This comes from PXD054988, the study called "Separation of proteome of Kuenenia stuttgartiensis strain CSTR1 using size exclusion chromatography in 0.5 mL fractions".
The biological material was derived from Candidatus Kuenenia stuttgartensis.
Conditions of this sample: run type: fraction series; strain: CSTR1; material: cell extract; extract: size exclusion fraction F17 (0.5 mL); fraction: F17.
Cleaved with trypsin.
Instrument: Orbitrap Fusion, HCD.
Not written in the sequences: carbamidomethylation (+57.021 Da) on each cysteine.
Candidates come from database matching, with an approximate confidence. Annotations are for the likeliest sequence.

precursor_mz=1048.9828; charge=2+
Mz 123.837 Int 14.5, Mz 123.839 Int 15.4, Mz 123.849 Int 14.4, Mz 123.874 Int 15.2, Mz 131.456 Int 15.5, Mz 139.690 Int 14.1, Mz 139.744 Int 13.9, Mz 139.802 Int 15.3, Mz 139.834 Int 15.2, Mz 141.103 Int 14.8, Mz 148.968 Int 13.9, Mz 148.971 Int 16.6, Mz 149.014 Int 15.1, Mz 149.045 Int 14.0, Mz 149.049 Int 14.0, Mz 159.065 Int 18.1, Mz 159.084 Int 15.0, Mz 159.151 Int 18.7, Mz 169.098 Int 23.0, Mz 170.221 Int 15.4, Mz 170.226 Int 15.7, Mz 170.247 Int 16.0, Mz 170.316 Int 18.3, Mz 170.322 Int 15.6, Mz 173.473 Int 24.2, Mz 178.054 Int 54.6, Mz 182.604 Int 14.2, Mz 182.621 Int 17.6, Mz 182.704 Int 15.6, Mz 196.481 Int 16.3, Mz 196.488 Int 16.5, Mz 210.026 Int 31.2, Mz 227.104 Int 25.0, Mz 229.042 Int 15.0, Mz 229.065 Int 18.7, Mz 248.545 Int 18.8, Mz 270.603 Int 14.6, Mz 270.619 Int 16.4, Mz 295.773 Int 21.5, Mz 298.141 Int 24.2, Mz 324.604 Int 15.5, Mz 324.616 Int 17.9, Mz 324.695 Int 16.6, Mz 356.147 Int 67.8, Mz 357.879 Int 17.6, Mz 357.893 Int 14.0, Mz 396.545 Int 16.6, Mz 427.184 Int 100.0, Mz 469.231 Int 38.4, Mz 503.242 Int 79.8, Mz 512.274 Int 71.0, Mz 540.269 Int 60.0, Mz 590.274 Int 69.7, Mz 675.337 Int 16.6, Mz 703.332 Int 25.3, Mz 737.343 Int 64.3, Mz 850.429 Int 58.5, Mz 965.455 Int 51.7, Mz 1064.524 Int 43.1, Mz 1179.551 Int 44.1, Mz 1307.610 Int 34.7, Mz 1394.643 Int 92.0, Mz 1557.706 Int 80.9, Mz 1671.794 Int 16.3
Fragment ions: 503.242 = y4 | 590.274 = y5 | 737.343 = y6 | 850.429 = y7 | 965.455 = y8 | 1064.524 = y9 | 1179.551 = y10 | 1307.610 = y11 | 1394.643 = y12 | 1557.706 = y13 | 169.098 = b2 | 298.141 = b3 | 427.184 = b4 | 540.269 = b5 | 703.332 = b6 | 141.103 = a2 | 512.274 = a5 | 675.337 = a6 | 227.104 = int PE | 356.147 = int PEE | 469.231 = int PEEI
Best candidate: APEEIYSQDVDIFSPCAR, probability 99%
Mods: only the fixed ones
Chemical formula: C91H137N23O32S
Calculated mass: 2095.9521 Da
Share of listed intensity explained: 59%
Source protein: Leucine dehydrogenase (leuDH, Q1PXL6)
Protein positions: 218-235
Taxon: Kuenenia stuttgartiensis
Measured neutral mass: 2095.951 Da
Specificity: one end was not made by the enzyme
Order taken from the database: A1-P2, P15-R18